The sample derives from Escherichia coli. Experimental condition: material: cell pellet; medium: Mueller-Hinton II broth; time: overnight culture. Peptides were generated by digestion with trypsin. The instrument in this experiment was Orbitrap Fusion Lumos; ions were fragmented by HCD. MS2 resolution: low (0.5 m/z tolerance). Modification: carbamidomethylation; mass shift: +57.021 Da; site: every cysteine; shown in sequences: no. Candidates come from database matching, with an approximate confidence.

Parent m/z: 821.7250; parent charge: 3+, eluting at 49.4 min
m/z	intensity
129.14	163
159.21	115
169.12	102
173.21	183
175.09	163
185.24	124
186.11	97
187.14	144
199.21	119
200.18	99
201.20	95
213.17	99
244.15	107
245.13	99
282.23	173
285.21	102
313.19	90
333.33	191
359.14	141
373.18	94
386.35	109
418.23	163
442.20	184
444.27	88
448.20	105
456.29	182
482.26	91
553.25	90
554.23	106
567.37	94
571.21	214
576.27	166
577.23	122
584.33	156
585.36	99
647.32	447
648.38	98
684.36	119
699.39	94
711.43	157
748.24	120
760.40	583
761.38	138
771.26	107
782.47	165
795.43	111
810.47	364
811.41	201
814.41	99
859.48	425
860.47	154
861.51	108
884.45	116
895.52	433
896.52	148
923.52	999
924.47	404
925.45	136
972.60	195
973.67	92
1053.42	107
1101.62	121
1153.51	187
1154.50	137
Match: AM(+15.99)YQNM(+15.99)LVVIDPNQDDQPALR
Reliability: fairly high, 90%
Modifications: oxidation on M2 and oxidation on M6
Molecular formula: C104H167N29O36S2
Calculated monoisotopic mass: 2462.1570 Da
Backbone bonds with an ion: 9 of 20
Source protein: Universal stress protein E (uspE, P0AAC2)
Taxon: Escherichia coli
Stretches of unproven order: A1-M6, V8-D11, P12-Q14, A19-L20
Fragment matches:
ion	m/z
y10	1153.51
y4	456.29
y1	175.09
y5	584.33
y3	359.14
y10 iso1	1154.50
b7	884.45
b6	771.26
y7	814.41
y5-NH3	567.37
y6	699.39